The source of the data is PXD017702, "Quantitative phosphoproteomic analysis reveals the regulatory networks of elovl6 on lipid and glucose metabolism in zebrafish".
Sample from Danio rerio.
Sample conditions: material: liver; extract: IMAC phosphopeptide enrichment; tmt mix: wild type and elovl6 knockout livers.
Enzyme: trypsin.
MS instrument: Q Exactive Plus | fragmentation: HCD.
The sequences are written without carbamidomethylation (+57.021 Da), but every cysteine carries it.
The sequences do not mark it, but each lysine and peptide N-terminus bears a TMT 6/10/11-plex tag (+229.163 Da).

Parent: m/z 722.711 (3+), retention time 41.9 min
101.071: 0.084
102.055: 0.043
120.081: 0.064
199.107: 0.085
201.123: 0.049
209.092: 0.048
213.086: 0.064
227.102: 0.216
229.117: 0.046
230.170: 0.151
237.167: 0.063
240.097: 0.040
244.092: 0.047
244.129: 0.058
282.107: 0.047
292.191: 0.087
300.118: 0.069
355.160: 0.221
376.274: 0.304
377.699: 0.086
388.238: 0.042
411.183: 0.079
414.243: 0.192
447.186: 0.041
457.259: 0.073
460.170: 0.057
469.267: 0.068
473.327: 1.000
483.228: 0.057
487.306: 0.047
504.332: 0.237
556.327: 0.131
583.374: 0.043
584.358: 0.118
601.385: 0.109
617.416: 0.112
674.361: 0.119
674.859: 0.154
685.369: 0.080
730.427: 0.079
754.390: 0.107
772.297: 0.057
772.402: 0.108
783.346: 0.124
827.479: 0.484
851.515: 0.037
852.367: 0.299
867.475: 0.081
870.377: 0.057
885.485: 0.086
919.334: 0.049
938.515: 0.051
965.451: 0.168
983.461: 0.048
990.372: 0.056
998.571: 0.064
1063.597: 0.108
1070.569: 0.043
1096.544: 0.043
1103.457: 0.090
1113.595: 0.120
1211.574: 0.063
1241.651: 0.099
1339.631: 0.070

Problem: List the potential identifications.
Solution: SAS(ph)VESLLDQPEQPK (99%)

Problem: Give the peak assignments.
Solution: 473.327 (y2+) | 827.479 (y5+) | 376.274 (y1+) | 852.367 (b6-H2O+) | 355.160 (internal-QPE) | 227.102 (internal-PE) | 414.243 (y5++) | 965.451 (b7-H2O+) | 230.170 (intact tag) | 556.327 (b4-H3PO4+) | 783.346 (b5+) | 1113.595 (b9-H3PO4+) | 584.358 (y3-NH3+) | 601.385 (y3+) | 772.402 (b6-H3PO4+) | 1241.651 (b10-H3PO4+) | 885.485 (b7-H3PO4+) | 199.107 (internal-PE-CO) | 101.071 (imm. Q) | 685.369 (b5-H3PO4+) | 730.427 (y4+) | 457.259 (b3-H3PO4+) | 1339.631 (b10+) | 469.267 (y6-H2O++) | 998.571 (b8-H3PO4+) | 237.167 (y2++) | 1211.574 (b9+) | 870.377 (b6+) | 938.515 (y6-NH3+) | 201.123 (internal-SL) | 209.092 (internal-PE-H2O) | 983.461 (b7+) | 244.092 (internal-DQ) | 229.117 (internal-VE) | 102.055 (imm. E) | 1096.544 (b8+) | 1070.569 (y7+) | 583.374 (y3-H2O+) | 388.238 (b2+)

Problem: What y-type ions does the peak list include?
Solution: y1, y2, y3, y4, y5 and y7.